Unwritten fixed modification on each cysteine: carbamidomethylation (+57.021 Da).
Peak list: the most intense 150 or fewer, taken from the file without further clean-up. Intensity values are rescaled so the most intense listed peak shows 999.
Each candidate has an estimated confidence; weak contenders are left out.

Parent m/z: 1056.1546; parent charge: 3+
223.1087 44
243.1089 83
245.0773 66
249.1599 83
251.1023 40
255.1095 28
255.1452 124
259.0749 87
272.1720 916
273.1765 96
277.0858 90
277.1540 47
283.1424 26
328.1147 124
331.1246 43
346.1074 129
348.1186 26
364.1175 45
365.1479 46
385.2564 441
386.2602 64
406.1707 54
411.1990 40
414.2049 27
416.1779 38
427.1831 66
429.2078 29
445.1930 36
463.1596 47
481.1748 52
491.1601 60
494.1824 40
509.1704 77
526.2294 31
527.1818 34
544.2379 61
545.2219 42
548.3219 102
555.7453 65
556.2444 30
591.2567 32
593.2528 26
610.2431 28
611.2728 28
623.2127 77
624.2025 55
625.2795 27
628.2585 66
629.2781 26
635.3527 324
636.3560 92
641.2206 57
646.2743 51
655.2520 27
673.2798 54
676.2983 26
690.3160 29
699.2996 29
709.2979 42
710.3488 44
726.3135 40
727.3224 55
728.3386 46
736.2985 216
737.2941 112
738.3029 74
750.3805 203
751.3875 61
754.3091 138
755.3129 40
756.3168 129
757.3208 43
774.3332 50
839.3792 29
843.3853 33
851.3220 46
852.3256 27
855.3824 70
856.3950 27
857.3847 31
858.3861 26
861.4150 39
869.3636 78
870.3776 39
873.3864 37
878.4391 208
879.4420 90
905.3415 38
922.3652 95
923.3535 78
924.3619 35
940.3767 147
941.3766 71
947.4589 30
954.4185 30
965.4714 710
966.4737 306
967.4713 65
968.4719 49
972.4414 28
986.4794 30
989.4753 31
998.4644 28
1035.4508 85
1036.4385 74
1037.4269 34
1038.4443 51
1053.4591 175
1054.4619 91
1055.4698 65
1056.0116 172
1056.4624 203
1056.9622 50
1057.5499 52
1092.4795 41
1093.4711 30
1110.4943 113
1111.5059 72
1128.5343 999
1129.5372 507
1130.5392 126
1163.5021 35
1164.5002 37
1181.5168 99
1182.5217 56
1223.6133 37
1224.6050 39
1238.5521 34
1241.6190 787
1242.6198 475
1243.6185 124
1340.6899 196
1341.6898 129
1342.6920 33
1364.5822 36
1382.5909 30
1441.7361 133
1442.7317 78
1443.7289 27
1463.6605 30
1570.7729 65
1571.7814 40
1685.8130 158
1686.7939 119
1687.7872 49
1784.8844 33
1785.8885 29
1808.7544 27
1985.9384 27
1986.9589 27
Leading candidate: EM[Oxidation]SYNIDALGAGGSVDETVIYSQDSYLPR (0.99)
Modifications: oxidation on M2
Monoisotopic mass: 3165.4448 Da
Mass error: -0.9 ppm
Share of listed intensity explained: 76%
Bonds covered: 22 of 28
Neutral mass: 3165.442 Da
Ions assigned: 272.1720 [y2]; 385.2564 [y3]; 548.3219 [y4]; 635.3527 [y5]; 750.3805 [y6]; 878.4391 [y7]; 965.4714 [y8]; 1128.5343 [y9]; 1241.6190 [y10]; 1340.6899 [y11]; 1441.7361 [y12]; 1570.7729 [y13]; 1685.8130 [y14]; 1784.8844 [y15]; 1985.9384 [y18]; 277.0858 [b2]; 364.1175 [b3]; 527.1818 [b4]; 641.2206 [b5]; 754.3091 [b6]; 940.3767 [b8]; 1053.4591 [b9]; 1181.5168 [b11]; 1382.5909 [b14]; 255.1452 [y2-NH3]; 861.4150 [y7-NH3]; 947.4589 [y8-H2O]; 1223.6133 [y10-H2O]; 259.0749 [b2-H2O]; 346.1074 [b3-H2O]; 509.1704 [b4-H2O]; 623.2127 [b5-H2O]; 624.2025 [b5-NH3]; 690.3160 [b6-CH4SO]; 736.2985 [b6-H2O]; 851.3220 [b7-H2O]; 922.3652 [b8-H2O]; 923.3535 [b8-NH3]; 1035.4508 [b9-H2O]; 1036.4385 [b9-NH3]; 1092.4795 [b10-H2O]; 1163.5021 [b11-H2O]; 1164.5002 [b11-NH3]; 1364.5822 [b14-H2O]; 1463.6605 [b15-H2O]; 1808.7544 [b18-H2O]; 726.3135 [a6]; 223.1087 [int(SY-CO)]; 243.1089 [int(GAGG)]; 245.0773 [int(DE)]; 249.1599 [int(IY-CO)]; 251.1023 [int(SY)]; 277.1540 [int(IY)]; 331.1246 [int(SQD)]; 365.1479 [int(SYN)]; 445.1930 [int(VDET)]; 273.1765 [y2 M+1]; 386.2602 [y3 M+1]; 636.3560 [y5 M+1]; 751.3875 [y6 M+1]; 755.3129 [b6 M+1]; 852.3256 [b7-H2O M+1]; 879.4420 [y7 M+1]; 924.3619 [b8-NH3 M+1]; 941.3766 [b8 M+1]; 966.4737 [y8 M+1]; 967.4713 [y8 M+2]; 968.4719 [y8 M+3]; 1054.4619 [b9 M+1]; 1055.4698 [b9 M+2]; 1129.5372 [y9 M+1]; 1130.5392 [y9 M+2]; 1182.5217 [b11 M+1]; 1242.6198 [y10 M+1]; 1243.6185 [y10 M+2]; 1341.6898 [y11 M+1]; 1342.6920 [y11 M+2]; 1442.7317 [y12 M+1]; 1443.7289 [y12 M+2]; 1571.7814 [y13 M+1]; 1785.8885 [y15 M+1]

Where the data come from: Biological source: Bombyx mori. Conditions of this sample: material: whole animal; time: egg, freshly laid (white); stage: egg. Peptides were produced with trypsin as the protease. Instrument: Orbitrap Exploris 480; fragmentation: HCD.